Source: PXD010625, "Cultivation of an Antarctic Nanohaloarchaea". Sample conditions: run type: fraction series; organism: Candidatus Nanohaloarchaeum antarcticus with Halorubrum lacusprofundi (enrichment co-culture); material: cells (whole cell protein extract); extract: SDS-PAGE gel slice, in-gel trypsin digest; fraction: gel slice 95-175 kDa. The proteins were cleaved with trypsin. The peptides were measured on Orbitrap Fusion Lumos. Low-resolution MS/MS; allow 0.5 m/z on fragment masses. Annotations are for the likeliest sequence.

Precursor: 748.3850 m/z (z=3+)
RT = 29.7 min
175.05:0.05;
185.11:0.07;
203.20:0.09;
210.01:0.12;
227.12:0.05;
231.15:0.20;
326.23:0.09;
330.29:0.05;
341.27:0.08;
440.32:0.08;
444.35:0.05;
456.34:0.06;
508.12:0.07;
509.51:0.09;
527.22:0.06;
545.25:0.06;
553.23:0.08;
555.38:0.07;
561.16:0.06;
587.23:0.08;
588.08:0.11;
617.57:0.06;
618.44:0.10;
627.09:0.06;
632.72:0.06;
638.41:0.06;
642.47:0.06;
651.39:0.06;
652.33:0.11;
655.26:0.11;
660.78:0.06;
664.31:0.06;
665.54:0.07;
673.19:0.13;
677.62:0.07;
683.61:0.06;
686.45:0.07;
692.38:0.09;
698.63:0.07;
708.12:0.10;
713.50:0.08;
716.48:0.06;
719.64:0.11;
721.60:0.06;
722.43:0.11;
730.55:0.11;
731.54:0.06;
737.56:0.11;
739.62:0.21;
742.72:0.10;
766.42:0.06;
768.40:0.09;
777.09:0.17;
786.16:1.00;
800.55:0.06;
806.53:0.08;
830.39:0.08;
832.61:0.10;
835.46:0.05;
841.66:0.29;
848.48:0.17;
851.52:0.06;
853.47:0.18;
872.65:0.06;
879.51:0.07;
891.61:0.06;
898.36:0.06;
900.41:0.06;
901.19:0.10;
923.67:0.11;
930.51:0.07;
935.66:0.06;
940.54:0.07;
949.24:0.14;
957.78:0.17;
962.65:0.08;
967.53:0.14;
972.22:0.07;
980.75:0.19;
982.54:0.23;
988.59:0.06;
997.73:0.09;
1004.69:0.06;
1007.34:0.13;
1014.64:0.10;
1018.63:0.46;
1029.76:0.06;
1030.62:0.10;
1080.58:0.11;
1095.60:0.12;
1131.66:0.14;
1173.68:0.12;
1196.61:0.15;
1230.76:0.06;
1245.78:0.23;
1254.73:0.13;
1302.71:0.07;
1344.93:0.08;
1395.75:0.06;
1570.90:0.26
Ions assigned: 341.27 -> y3+; 456.34 -> y4+; 555.38 -> y5+; 692.38 -> y6+; 848.48 -> y8+; 1018.63 -> y10+; 1131.66 -> y11+; 1245.78 -> y12+; 1344.93 -> y13+; 673.19 -> y13++; 737.56 -> y14++; 1570.90 -> y15+; 786.16 -> y15++; 957.78 -> y18++; 1007.34 -> y19++; 231.15 -> b2+; 330.29 -> b3+; 444.35 -> b4+; 545.25 -> b5+; 1395.75 -> b13+; 698.63 -> b13++; 830.39 -> y8-H2O+; 891.61 -> y17-H2O++; 527.22 -> b5-H2O+; 655.26 -> b6-H2O+; 203.20 -> a2+; 742.72 -> precursor-H2O+++
Leading candidate: TEVNTQPEVNIGLVGHVDHGK
ID confidence: near certain, 99%
Modified residues: none
Elemental formula: C96H155N29O33
Precursor mass error: -0.5 ppm
Share of listed intensity explained: 39%
Bonds covered: 15 of 20
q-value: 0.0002
Residues the ladder does not order: T1-E2, G12-L13, V14-G15, H19-K21